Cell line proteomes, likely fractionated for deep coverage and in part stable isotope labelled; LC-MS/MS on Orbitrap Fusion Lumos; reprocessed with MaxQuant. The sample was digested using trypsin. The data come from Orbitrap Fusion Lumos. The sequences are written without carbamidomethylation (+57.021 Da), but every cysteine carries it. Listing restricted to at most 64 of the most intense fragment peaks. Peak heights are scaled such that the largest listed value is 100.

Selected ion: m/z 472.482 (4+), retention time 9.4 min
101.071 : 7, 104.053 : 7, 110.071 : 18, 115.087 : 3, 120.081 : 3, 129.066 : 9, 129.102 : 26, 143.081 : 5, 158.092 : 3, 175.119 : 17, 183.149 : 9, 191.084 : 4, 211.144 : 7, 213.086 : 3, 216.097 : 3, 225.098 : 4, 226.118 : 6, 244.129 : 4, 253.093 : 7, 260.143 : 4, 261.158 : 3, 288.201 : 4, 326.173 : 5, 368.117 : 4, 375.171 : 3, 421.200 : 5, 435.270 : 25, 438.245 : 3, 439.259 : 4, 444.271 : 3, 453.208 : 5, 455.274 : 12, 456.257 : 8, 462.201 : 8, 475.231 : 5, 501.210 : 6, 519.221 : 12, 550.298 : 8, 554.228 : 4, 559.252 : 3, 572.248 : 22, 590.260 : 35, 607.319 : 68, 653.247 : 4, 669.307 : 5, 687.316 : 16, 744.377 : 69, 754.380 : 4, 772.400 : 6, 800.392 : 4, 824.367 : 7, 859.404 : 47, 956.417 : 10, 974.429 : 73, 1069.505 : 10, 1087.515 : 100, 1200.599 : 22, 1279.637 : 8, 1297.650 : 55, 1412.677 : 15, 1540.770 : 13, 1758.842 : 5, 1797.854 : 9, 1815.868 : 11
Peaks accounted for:
a2 101.071
imm M 104.053
imm H 110.071
imm F 120.081
b2 129.066
y1-NH3 158.092
y1 175.119
PL-CO internal 183.149
PL internal 211.144
DP internal 213.086
b3 216.097
DH-CO internal 225.098
KD internal 244.129
DH internal 253.093
MK internal 260.143
FI internal 261.158
y2 288.201
DPL internal 326.173
DDH internal 368.117
MKD internal 375.171
y7-H2O²⁺ 421.200
y3 435.270
SMKD internal 462.201
b5 475.231
y4 550.298
b6-H2O 572.248
b6 590.260
y5 607.319
b13²⁺ 669.307
b7 687.316
y6 744.377
a8 772.400
b8 800.392
y7 859.404
y8-H2O 956.417
y8 974.429
y9-H2O 1069.505
y9 1087.515
y10 1200.599
y11-H2O 1279.637
y11 1297.650
y12 1412.677
y13 1540.770
y15 1758.842
y16-H2O 1797.854
y16 1815.868
Hits:
* AGSMKDPLLDDHGDFIR: 0.99
Mods: none
Formula: C81H127N23O27S
Cleavages seen: 16 of 16
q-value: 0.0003
Measured neutral mass: 1885.899 Da
Residues whose order the peaks leave open: none